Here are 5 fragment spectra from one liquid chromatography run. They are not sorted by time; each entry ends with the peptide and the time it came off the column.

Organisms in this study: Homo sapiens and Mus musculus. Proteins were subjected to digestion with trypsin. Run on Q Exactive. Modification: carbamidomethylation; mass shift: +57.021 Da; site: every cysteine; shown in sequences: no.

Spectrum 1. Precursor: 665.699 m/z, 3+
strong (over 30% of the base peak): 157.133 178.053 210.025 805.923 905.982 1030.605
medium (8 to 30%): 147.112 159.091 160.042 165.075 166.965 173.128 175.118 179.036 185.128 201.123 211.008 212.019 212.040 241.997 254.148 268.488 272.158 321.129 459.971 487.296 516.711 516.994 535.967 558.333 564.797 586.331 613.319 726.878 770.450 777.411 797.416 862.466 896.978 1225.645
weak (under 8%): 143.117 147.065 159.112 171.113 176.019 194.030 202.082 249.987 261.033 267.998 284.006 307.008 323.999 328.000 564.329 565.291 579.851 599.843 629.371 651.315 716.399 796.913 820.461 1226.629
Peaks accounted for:
y_1 +R: 175.118
y_5: 487.296
y_6 +A: 558.333
y_7 +A: 629.371
y_8 +S: 716.399
y_12++: 564.797
y_13++ +P: 613.319
y_16++ +TAR: 777.411
y_17++ +G: 805.923
y_18++ +L: 862.466
y_19++ +S: 905.982
b_2 +AI: 185.128
b_3 +S: 272.158
b_8: 770.450
y_17-H2O++: 796.913
y_17-NH3++: 797.416
y_19-H2O++: 896.978
b_3-H2O: 254.148
a_2: 157.133
int(LG-CO): 143.117
int(LG): 171.113
int(IS-CO): 173.128
int(IS): 201.123
Best hit: AISLGTARPPPSMSAAGLAAR (secure)
RT: 101.7 min

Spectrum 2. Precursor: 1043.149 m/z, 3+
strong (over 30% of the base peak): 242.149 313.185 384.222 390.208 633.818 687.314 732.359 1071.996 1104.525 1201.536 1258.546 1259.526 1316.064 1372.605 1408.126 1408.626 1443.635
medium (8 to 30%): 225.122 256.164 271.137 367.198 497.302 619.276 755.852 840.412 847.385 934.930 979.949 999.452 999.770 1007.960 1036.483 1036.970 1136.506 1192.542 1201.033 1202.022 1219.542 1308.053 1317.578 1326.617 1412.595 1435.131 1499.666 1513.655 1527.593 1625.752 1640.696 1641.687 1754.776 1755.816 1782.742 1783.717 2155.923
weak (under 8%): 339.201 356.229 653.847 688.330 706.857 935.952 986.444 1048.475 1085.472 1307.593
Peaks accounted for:
y_4: 390.208
y_7 +GGD: 619.276
y_8 +L: 732.359
y_9 +D: 847.385
y_12 +GSL: 1104.525
y_13 +N[Deamidated]: 1219.542
y_15++ +PG: 687.314
y_21++: 1007.960
y_23++ +AG: 1071.996
y_24++ +E: 1136.506
y_25++ +E: 1201.033
y_26++ +D: 1258.546
y_27++ +D: 1316.064
y_28++ +L: 1372.605
y_29++ +A: 1408.126
y_30++ +A: 1443.635
b_2 +LQ: 242.149
b_3 +A: 313.185
b_4 +A: 384.222
b_5 +L: 497.302
b_13: 1326.617
b_16 +PAM: 1625.752
b_17 +E: 1754.776
y_13-H2O: 1201.536
y_21-NH3++: 999.452
y_30-NH3++: 1435.131
b_2-NH3: 225.122
b_4-NH3: 367.198
a_4: 356.229
int(AAL): 256.164
int(QAA): 271.137
y_29++ isotope: 1408.626
Best hit: LQAALDDEEAGGRPAMEPGN[Deamidated]GSLDLGGDSAGR (secure)
RT: 109.0 min

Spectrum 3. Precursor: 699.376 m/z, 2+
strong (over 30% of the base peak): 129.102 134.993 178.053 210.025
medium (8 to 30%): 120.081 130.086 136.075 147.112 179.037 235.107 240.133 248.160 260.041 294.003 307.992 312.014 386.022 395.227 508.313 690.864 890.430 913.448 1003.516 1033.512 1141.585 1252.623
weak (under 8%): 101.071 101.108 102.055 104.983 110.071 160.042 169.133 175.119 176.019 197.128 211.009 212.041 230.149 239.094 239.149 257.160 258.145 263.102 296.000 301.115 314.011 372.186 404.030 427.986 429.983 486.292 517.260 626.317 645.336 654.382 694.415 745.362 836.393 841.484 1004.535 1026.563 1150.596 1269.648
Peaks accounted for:
y_1 +K: 147.112
y_2 +T: 248.160
y_3 +F: 395.227
y_4 +L: 508.313
y_6 +SV: 694.415
y_7 +F: 841.484
y_9 +GQ: 1026.563
y_10 +D: 1141.585
y_11 +Q: 1269.648
b_2 +KQ: 257.160
b_3 +D: 372.186
b_8: 890.430
b_9 +L: 1003.516
b_10 +F: 1150.596
b_11++ +T: 626.317
y_1-H2O: 129.102
y_1-NH3: 130.086
y_2-H2O: 230.149
y_11-NH3: 1252.623
b_2-H2O: 239.149
b_2-NH3: 240.133
a_1: 101.108
parent-NH3++: 690.864
int(QDG): 301.115
imm(Q): 101.071
imm(F): 120.081
Best hit: KQDGQFSVLFTK (secure)
RT: 98.8 min

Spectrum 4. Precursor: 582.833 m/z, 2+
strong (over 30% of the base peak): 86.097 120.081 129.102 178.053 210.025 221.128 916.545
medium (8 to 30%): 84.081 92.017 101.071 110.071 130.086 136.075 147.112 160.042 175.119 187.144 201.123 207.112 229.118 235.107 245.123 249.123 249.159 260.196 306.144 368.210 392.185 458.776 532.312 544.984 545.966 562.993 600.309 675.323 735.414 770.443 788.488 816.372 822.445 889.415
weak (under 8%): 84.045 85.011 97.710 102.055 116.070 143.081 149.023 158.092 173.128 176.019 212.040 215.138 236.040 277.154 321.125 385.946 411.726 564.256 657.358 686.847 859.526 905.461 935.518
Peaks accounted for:
y_1 +K: 147.112
y_2 +L: 260.196
y_7: 788.488
y_8 +A: 859.526
y_9 +G: 916.545
y_9++: 458.776
y_10++ +F: 532.312
b_2 +TF: 249.123
b_3 +G: 306.144
y_1-H2O: 129.102
y_1-NH3: 130.086
a_2: 221.128
imm(E-H2O): 84.045
imm(K-NH3): 84.081
imm(L/I): 86.097
imm(E): 102.055
imm(F): 120.081
Best hit: TFGAGTKLELK (probable); alternatively TFGAGTKLEIK (outside chance)
Mass alone cannot separate the I and L versions.
RT: 78.4 min

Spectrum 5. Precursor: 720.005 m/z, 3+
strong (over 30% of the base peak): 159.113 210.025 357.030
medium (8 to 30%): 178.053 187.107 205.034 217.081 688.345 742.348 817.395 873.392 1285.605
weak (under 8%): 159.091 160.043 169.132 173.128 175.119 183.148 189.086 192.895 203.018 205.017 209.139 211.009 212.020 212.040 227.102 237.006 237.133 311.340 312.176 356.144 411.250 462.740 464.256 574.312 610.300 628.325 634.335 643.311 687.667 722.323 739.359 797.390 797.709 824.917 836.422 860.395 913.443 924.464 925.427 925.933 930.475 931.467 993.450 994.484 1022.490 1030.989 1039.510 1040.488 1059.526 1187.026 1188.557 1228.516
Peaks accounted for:
y_1 +R: 175.119
y_2 +H: 312.176
y_3 +V: 411.250
y_4 +Y: 574.312
y_5 +N: 688.345
y_6 +E: 817.395
y_7 +I: 930.475
y_8 +E: 1059.526
y_9 +E: 1188.557
y_10 +P: 1285.605
y_10++: 643.311
b_2 +HV: 237.133
b_4 +IN: 464.256
b_6 +YD: 742.348
b_7 +M: 873.392
b_10 +PEE: 1228.516
y_7-NH3: 913.443
b_5-NH3: 610.300
a_2: 209.139
int(PEE): 356.144
Best hit: HVINYDMPEEIENYVHR (secure)
RT: 123.8 min